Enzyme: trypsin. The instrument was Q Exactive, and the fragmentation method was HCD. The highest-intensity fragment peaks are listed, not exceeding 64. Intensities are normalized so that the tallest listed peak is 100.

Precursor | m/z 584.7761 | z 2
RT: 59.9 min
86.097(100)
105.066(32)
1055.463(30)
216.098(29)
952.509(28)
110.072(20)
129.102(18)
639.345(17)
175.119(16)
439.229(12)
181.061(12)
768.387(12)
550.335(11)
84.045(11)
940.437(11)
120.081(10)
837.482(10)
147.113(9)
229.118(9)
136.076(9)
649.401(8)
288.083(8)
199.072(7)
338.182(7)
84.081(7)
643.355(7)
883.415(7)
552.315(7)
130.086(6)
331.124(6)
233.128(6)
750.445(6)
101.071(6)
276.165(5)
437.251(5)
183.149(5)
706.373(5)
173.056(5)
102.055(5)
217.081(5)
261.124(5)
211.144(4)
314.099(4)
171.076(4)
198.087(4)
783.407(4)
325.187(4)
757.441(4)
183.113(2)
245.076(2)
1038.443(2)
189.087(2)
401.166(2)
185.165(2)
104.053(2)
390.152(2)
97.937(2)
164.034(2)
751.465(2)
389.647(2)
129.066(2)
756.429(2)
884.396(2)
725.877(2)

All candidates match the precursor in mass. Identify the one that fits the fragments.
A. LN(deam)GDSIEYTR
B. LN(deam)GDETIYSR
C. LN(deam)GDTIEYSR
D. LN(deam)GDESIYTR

Answer: D
Matched b and y ions stand at 9 for A, 8 for B, 7 for C and 11 for D.

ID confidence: high
Peaks accounted for: 175.119: y1; 276.165: y2; 439.229: y3; 552.315: y4; 639.345: y5; 768.387: y6; 883.415: y7; 940.437: y8; 1055.463: y9; 229.118: b2; 401.166: b4; 1038.443: y9-NH3; 173.056: internal N(deam)G; 189.087: internal ES-CO; 199.072: internal ES-H2O; 217.081: internal ES; 245.076: internal DE; 288.083: internal N(deam)GD; 84.045: immonium E-H2O; 86.097: immonium L/I; 102.055: immonium E; 136.076: immonium Y